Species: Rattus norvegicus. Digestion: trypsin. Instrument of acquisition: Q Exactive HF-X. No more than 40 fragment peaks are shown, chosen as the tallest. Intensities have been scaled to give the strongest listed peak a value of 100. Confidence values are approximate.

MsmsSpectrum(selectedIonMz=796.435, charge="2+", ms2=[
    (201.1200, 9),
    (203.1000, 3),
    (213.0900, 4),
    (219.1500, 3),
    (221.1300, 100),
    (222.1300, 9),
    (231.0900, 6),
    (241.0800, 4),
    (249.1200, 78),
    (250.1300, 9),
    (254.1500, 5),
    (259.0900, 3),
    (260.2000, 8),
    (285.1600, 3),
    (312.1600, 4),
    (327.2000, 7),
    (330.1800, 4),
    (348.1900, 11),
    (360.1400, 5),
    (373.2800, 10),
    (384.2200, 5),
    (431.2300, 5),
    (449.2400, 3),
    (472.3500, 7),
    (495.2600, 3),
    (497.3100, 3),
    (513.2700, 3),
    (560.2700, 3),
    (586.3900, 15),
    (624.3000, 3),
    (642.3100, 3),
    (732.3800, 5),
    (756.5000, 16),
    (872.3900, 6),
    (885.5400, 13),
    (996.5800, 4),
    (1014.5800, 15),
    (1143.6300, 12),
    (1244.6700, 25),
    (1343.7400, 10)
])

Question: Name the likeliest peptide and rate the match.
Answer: TFVTEEEGINVLLK (confident)

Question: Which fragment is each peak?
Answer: 260.2000: y2; 373.2800: y3; 472.3500: y4; 586.3900: y5; 756.5000: y7; 885.5400: y8; 1014.5800: y9; 1143.6300: y10; 1244.6700: y11; 1343.7400: y12; 249.1200: b2; 348.1900: b3; 449.2400: b4; 996.5800: y9-H2O; 330.1800: b3-H2O; 431.2300: b4-H2O; 560.2700: b5-H2O; 221.1300: a2; 241.0800: int EE-H2O; 259.0900: int EE; 327.2000: int INV; 360.1400: int TEE

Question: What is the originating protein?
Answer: 24-hydroxycholesterol 7-alpha-hydroxylase (Cyp39a1, A6JJ27), residues 77 to 90; it is shared, with other genes numbering 1.